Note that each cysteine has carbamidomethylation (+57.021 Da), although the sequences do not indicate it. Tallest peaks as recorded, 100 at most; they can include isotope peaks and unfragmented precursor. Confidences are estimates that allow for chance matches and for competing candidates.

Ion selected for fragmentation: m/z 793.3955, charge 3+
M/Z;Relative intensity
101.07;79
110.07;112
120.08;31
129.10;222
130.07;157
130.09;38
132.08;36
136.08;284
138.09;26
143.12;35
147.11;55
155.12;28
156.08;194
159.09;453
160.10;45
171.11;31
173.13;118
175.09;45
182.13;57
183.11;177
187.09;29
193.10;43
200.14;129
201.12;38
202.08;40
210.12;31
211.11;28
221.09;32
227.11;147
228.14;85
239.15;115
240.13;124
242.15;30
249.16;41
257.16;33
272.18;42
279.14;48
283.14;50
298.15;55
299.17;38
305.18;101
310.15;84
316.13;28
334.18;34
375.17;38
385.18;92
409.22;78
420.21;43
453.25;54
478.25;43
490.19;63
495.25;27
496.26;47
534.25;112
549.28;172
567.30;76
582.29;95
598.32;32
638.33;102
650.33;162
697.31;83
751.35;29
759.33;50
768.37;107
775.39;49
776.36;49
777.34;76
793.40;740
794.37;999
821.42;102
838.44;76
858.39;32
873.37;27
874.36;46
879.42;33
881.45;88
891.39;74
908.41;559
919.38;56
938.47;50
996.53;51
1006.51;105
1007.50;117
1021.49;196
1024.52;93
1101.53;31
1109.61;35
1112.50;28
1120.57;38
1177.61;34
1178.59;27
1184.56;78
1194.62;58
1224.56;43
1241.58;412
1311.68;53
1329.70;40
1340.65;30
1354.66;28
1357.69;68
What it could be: {"QKPGQGLEWIGYINPYNDGTK": "99%"}
Mods: none | Precursor error: -2.3 ppm | Bond coverage: 12 of 20 | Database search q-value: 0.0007 | Observed mass: 2377.165 Da | Residues whose order the peaks leave open: Q1-K2, P3-E8, N14-P15, G19-T20
Matched peaks:
- y_8, 908.41
- immonium W, 159.09
- y_11, 1241.58
- immonium Y, 136.08
- y_1-H2O, 129.10
- y_9, 1021.49
- int(IN-CO), 200.14
- b_2-NH3, 240.13
- b_9-NH3, 1007.50
- b_2-H2O, 239.15
- y_5, 534.25
- b_9-H2O, 1006.51
- b_8-NH3, 821.42
- y_3, 305.18
- int(PGQGLE), 582.29
- b_9, 1024.52
- int(IN), 228.14
- y_6, 697.31
- a_1, 101.07
- y_10, 1184.56
- y_7-NH3, 777.34
- b_8, 838.44
- y_8-NH3, 891.39
- b_12, 1357.69
- int(PYND), 490.19
- b_11, 1194.62
- y_1, 147.11
- int(PGQGL), 453.25
- int(PGQ), 283.14
- y_7-H2O, 776.36
- immonium W isotope, 160.10
- y_11-NH3, 1224.56
- y_4, 420.21
- int(GY-CO), 193.10
- a_12, 1329.70
- y_1-NH3, 130.09
- int(QGL), 299.17
- int(NPY), 375.17
- b_10-NH3, 1120.57
- int(GL-CO), 143.12
- int(IGY), 334.18
- b_11-NH3, 1177.61
- b_2, 257.16
- int(GY), 221.09
- int(GL), 171.11
- y_12, 1354.66
- int(EW), 316.13

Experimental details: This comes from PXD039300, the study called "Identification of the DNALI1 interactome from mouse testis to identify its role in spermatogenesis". The specimen is from Mus musculus. Sample details: material: testis; genotype: wild type; treatment: anti-DNALI1 immunoprecipitation; extract: anti-DNALI1 immunoprecipitate; method: Orbitrap Fusion HCD DDA. Protease for the digest: trypsin. The software merged each recognised isotope cluster into one peak at charge 1.